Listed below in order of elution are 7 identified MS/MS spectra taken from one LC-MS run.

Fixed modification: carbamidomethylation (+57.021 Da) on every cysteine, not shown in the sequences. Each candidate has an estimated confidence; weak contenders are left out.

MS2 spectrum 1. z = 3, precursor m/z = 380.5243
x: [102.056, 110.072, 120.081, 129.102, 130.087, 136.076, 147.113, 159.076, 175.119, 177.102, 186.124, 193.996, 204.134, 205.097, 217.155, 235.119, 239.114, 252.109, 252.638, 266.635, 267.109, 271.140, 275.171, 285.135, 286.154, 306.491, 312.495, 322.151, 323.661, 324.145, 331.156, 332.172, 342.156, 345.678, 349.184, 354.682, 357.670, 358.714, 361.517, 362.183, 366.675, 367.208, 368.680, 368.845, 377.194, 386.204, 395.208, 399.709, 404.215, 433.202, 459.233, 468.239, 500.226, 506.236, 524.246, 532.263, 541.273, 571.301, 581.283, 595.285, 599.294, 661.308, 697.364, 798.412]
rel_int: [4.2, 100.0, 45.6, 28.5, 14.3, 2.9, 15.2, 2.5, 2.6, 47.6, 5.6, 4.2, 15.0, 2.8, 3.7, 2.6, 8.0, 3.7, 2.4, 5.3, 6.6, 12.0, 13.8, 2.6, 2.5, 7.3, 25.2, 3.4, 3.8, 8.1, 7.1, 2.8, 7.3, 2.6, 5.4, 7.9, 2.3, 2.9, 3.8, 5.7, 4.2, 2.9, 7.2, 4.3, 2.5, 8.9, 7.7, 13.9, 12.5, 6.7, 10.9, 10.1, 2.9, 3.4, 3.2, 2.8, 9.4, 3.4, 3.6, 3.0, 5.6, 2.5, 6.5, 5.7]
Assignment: GFHTGVHQ[+0.9840]AGK
Probability: 0.99
Other possibilities: -
Ions assigned:
ion	m/z
H immonium	110.072
a2+	177.102
F immonium	120.081
y1-H2O+	129.102
y9+++	312.495
y1+	147.113
y2+	204.134
y1-NH3+	130.087
y8++	399.709
y3+	275.171
y4+	404.215
y5++	271.140
y9-H2O++	459.233
y9++	468.239
y5+	541.273
y4-H2O+	386.204
b3-H2O+	324.145
internal HT	239.114
b3+	342.156
b7++	368.680
b8++	433.202
internal HQ[+0.9840]	267.109
y7+	697.364
y8+	798.412
b6+	599.294
y2-H2O+	186.124
y7++	349.184
y10+++	361.517
b6-H2O+	581.283
a6+	571.301
y5-NH3+	524.246
b5+	500.226
b2+	205.097
internal FH	285.135
internal TG	159.076

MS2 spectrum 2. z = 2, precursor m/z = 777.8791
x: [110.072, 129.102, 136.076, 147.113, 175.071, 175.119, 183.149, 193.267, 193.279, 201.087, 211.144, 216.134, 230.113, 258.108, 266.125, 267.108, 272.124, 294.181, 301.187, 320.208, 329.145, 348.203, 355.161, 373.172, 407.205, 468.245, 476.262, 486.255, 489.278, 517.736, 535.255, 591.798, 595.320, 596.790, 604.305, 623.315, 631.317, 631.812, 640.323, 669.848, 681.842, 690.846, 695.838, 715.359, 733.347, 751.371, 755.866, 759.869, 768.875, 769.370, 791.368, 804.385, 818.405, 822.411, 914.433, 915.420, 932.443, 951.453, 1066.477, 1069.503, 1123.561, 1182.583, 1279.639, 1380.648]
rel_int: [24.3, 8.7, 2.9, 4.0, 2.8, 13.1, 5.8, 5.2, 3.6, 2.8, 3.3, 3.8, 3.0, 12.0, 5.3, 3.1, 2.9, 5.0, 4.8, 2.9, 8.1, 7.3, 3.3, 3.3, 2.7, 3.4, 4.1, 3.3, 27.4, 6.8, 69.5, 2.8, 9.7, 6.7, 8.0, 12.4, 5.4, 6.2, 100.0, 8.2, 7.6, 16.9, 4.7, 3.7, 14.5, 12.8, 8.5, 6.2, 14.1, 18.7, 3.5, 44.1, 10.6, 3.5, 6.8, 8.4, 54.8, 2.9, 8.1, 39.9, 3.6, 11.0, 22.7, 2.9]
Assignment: SSTPLHQAEDSQVR
Probability: 0.99
Other possibilities: -
Ions assigned:
ion	m/z
y11++	640.323
y9++	535.255
y8+	932.443
y7+	804.385
y9+	1069.503
y4+	489.278
H immonium	110.072
y11+	1279.639
precursor-NH3++	769.370
y12++	690.846
y6+	733.347
precursor-H2O++	768.875
y1+	175.119
b7+	751.371
b6+	623.315
b3-H2O+	258.108
y10+	1182.583
a6+	595.320
y8-NH3+	915.420
internal QAE	329.145
b10+	1066.477
y5+	604.305
y12-H2O++	681.842
internal PLH	348.203
y8-H2O+	914.433
y11-NH3++	631.812
internal PL-CO	183.149
y11-H2O++	631.317
internal HQ	266.125
internal PLHQ	476.262
b8+	822.411
b5-H2O+	468.245
internal PL	211.144
b4-H2O+	355.161
b5+	486.255
b4+	373.172
b9+	951.453
b13+	1380.648
y10++	591.798
internal AE	201.087
b2+	175.071

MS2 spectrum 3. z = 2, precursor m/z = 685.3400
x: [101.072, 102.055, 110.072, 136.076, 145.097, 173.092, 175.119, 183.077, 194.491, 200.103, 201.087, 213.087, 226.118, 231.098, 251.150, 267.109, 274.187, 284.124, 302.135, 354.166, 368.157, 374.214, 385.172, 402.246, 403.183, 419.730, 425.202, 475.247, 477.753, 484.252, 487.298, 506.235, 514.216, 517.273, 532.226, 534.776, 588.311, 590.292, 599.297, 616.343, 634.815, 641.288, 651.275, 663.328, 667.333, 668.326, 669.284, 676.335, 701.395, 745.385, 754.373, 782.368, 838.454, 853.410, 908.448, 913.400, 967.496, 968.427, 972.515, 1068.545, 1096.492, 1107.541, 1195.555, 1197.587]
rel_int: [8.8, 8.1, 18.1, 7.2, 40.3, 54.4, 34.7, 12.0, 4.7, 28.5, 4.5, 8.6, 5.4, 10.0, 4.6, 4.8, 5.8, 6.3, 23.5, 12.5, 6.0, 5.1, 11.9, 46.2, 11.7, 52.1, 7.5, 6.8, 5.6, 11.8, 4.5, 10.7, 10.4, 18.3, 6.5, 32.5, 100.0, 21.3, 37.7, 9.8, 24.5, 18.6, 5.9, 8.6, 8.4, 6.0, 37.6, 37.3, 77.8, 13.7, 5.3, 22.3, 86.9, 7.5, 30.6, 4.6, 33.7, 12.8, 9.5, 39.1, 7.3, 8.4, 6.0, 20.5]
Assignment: TAETQ[+0.9840]HIADQVR
Probability: 0.99
Other possibilities: -
Ions assigned:
ion	m/z
y5+	588.311
y7+	838.454
y6+	701.395
b2+	173.092
y7++	419.730
y3+	402.246
a2+	145.097
y9+	1068.545
y10++	599.297
b6+	669.284
precursor-H2O++	676.335
y1+	175.119
y8+	967.496
y9++	534.776
y11++	634.815
b3+	302.135
b7+	782.368
y10-H2O++	590.292
y10+	1197.587
a6+	641.288
y4+	517.273
H immonium	110.072
b9+	968.427
internal AE-H2O	183.077
b4-H2O+	385.172
y8++	484.252
b4+	403.183
b5-H2O+	514.216
internal ET	231.098
Q immonium	101.072
internal ET-H2O	213.087
E immonium	102.055
b8+	853.410
b10+	1096.492
y8-H2O++	475.247
b5+	532.226
b3-H2O+	284.124
b11+	1195.555
internal TQ[+0.9840]H	368.157
b6-H2O+	651.275
y2+	274.187
a7+	754.373
internal Q[+0.9840]H	267.109
internal HI	251.150
internal AE	201.087

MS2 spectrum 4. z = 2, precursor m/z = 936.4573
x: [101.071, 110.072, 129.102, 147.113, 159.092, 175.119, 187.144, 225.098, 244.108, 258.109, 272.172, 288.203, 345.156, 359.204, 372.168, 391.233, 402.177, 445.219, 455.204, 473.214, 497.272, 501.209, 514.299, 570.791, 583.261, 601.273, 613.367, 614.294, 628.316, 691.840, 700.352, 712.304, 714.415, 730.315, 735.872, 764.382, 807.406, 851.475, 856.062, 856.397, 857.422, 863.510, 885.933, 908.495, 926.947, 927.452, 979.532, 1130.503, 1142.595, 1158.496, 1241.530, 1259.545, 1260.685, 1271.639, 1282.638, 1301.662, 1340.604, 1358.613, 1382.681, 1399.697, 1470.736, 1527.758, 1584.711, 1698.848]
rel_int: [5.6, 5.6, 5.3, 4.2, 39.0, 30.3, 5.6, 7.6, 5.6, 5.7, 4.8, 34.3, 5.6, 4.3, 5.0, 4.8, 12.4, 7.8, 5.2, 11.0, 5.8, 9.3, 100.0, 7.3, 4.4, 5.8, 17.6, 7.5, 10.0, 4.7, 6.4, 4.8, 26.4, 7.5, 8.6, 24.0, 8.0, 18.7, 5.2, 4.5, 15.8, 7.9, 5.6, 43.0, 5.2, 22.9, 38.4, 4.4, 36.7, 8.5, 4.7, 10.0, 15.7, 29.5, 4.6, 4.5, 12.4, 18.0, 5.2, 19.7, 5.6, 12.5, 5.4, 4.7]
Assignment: TGWGAQEYAGHTVPELR
Probability: 0.99
Other possibilities: -
Ions assigned:
ion	m/z
y4+	514.299
y8+	908.495
W immonium	159.092
y9+	979.532
y10+	1142.595
y2+	288.203
y1+	175.119
y11+	1271.639
y6+	714.415
y14++	764.382
precursor-H2O++	927.452
y12+	1399.697
y7+	851.475
b13+	1358.613
y5+	613.367
y15++	857.422
y14+	1527.758
b13-H2O+	1340.604
b4+	402.177
b5+	473.214
b12+	1259.545
y13++	735.872
b11+	1158.496
a5+	445.219
b7+	730.315
y12++	700.352
b6+	601.273
y4-NH3+	497.272
internal QE	258.109
internal GW	244.108
H immonium	110.072
Q immonium	101.071
b3+	345.156
y13+	1470.736
y16++	885.933
b15+	1584.711
b5-H2O+	455.204
y12-NH3+	1382.681
internal GWGA	372.168
b7-H2O+	712.304
b12-H2O+	1241.530
y12-NH3++	691.840
b6-H2O+	583.261
a11+	1130.503

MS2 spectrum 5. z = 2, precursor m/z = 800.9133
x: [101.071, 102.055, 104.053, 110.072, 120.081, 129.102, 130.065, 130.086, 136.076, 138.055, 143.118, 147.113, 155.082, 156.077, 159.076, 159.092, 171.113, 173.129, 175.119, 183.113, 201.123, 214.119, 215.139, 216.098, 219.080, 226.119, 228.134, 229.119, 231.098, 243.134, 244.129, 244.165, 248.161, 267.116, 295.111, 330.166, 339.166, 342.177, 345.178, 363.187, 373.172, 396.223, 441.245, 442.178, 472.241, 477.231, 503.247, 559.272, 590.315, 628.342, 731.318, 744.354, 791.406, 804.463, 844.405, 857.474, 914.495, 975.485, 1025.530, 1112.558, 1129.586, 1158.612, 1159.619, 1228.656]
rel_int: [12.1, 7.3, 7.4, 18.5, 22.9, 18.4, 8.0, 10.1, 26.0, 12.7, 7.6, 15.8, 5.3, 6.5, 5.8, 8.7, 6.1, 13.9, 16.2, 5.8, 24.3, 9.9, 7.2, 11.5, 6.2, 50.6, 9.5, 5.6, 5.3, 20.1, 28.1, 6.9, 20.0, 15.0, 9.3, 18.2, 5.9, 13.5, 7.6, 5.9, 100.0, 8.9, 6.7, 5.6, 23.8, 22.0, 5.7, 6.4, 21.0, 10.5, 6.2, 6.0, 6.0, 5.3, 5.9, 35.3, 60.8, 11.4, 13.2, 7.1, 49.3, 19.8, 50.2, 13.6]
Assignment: [+43.0058]-SLEVSQGPGLLNDTK
Probability: 0.99
Other possibilities: -
Ions assigned:
ion	m/z
b3+	373.172
y9+	914.495
b2-H2O+	226.119
y11+	1129.586
y8+	857.474
b2+	244.129
internal EV-CO	201.123
b4+	472.241
y4+	477.231
y5+	590.315
internal LE	243.134
y2+	248.161
y1-H2O+	129.102
y1+	147.113
y12+	1228.656
y10-NH3+	1025.530
Q immonium	101.071
internal SQ	216.098
y1-NH3+	130.086
internal LN	228.134
a3+	345.178
internal GL-CO	143.118
E immonium	102.055
internal LE-CO	215.139
y11-NH3+	1112.558
b5+	559.272
internal GL	171.113
b7+	744.354
y3+	363.187
internal EV	229.119
internal GP	155.082

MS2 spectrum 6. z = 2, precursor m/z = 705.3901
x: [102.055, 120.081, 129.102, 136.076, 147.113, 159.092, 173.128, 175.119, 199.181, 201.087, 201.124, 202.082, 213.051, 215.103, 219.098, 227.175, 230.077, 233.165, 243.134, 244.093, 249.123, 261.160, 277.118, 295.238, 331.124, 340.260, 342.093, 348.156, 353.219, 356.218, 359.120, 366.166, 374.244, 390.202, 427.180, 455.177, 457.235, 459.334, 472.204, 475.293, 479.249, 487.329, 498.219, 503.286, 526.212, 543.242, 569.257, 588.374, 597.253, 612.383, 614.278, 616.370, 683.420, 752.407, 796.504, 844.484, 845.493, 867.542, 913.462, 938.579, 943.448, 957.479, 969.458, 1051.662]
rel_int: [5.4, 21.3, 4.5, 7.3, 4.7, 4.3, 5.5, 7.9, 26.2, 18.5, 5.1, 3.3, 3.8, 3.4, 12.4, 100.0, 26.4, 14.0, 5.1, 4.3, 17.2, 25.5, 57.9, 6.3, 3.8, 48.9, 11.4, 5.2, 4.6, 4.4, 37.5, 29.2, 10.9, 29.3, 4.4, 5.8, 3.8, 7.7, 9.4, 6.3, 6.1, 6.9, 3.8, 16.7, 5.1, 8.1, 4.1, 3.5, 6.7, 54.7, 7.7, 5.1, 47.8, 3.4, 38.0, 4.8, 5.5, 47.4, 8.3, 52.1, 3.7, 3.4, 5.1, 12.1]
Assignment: DNELAALAPGLLGR
Probability: 0.98
Other possibilities: -
Ions assigned:
ion	m/z
y6+	612.383
y10+	938.579
y7+	683.420
y9+	867.542
y8+	796.504
b3+	359.120
b2+	230.077
y11+	1051.662
b3-NH3+	342.093
b4+	472.204
b5+	543.242
y1+	175.119
b6+	614.278
b6-NH3+	597.253
b4-NH3+	455.177
E immonium	102.055
b5-NH3+	526.212
internal ALAP	353.219
a3+	331.124
b2-NH3+	213.051
a2+	202.082

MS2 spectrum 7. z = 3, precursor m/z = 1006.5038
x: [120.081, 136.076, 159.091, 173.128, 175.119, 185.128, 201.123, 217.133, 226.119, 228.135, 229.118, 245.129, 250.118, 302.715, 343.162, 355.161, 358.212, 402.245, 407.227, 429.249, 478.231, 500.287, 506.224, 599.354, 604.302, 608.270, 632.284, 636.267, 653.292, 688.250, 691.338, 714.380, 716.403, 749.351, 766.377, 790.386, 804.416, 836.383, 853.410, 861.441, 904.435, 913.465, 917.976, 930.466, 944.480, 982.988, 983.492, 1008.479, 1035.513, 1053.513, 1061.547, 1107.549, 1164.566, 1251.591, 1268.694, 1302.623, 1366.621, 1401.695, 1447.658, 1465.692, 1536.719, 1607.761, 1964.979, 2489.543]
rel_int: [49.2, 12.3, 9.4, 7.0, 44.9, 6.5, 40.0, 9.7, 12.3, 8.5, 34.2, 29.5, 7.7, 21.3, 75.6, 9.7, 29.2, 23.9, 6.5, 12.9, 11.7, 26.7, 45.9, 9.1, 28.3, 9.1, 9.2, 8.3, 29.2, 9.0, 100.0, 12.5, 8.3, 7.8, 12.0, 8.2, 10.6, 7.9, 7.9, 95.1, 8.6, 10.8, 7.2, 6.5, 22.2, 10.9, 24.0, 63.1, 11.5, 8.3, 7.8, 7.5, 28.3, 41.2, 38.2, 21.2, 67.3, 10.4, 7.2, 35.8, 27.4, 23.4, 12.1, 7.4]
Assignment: DLNYFLSSLPFLAAVDSGVM[+15.9949]GISSDQVR
Probability: 0.99
Other possibilities: -
Ions assigned:
ion	m/z
y6+	691.338
y8+	861.441
b3+	343.162
y13+	1366.621
y9+	1008.479
F immonium	120.081
b4+	506.224
y1+	175.119
y12+	1251.591
a2+	201.123
y14+	1465.692
b2+	229.118
internal PF	245.129
b5+	653.292
internal LPF	358.212
y5+	604.302
y11+	1164.566
y15+	1536.719
internal PFLAA	500.287
y19++ isotope	983.492
y3+	402.245
y16+	1607.761
y9-CH4SO+	944.480
y13-CH4SO+	1302.623
internal PFLA	429.249
Y immonium	136.076
y19+	1964.979
b6+	766.377
a4+	478.231
b9-H2O+	1035.513
y19++	982.988
y7+	804.416
y14-CH4SO+	1401.695
internal PF-CO	217.133
internal PFLAAV	599.354
internal LN	228.135
b9+	1053.513
b5-NH3+	636.267
b7-NH3+	836.383
b7+	853.410
b6-NH3+	749.351
y10+	1107.549
internal LA	185.128
y26+++	930.466

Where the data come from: organism=Homo sapiens. Sample conditions: material: saliva; clinical group: healthy; fraction: 4. Fragmentation | HCD.